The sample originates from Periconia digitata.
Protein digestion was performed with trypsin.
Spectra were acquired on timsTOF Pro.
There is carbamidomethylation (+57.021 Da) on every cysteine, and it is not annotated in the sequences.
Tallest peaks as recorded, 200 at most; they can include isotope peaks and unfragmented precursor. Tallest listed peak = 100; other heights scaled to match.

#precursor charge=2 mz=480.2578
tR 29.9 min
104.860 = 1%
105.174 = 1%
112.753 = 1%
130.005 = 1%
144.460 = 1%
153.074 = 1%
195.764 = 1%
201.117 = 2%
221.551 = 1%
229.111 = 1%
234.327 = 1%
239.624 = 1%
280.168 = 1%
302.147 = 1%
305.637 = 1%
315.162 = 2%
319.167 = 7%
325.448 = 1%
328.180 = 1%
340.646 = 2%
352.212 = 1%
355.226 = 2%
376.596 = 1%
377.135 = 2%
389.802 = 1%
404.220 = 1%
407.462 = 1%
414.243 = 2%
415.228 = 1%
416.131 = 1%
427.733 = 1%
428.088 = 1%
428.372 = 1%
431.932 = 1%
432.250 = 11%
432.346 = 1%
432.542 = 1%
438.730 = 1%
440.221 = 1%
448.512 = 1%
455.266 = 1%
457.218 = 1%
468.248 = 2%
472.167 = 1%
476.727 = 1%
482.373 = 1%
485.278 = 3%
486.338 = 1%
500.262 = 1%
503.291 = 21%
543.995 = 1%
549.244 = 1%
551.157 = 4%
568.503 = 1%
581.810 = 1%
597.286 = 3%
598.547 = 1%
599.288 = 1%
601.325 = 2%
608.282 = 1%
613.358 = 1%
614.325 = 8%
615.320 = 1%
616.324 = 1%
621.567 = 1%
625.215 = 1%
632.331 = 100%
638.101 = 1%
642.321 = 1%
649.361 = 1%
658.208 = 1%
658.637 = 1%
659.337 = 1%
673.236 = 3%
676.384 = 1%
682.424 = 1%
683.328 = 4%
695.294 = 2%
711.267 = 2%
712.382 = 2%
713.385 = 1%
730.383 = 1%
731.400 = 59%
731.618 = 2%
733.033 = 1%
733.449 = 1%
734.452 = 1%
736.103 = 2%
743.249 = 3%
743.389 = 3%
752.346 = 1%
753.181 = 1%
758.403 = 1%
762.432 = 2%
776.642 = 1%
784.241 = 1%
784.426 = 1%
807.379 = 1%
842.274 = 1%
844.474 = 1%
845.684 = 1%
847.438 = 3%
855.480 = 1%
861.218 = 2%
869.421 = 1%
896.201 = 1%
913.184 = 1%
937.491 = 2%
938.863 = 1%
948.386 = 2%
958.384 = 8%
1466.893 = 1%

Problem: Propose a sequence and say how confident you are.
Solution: DLVEALSGR 0.99

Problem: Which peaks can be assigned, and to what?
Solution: [(302.147, "y3-NH3"), (319.167, "y3"), (328.180, "b3"), (414.243, "y4-H2O"), (415.228, "y4-NH3"), (432.250, "y4"), (457.218, "b4"), (485.278, "y5-H2O"), (503.291, "y5"), (614.325, "y6-H2O"), (632.331, "y6"), (731.400, "y7"), (844.474, "y8")]

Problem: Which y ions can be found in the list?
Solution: y3, y4, y5, y6, y7 and y8.

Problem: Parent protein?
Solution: Annexin (PDIGIT_LOCUS9928, A0A9W4UKR4), residues 479 to 487.